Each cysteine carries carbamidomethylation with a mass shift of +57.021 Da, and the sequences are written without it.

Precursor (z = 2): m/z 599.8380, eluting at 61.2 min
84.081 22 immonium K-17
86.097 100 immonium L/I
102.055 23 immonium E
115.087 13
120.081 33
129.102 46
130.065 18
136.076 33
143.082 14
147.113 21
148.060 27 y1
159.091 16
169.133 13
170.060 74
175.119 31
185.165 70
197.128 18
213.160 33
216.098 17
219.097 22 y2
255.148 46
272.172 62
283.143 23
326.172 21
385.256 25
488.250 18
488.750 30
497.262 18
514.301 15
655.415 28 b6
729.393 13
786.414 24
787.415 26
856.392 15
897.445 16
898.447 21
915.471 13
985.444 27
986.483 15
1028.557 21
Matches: {"KQVSIVPVEAE": 0.90}
Chemical formula: C53H91N13O18
Precursor error: +0.8 ppm
Share of listed intensity explained: 20%
Cleavages seen: 3 of 10
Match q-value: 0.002
Residues the ladder does not order: K1-V6, P7-E9

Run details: The sample was digested using trypsin.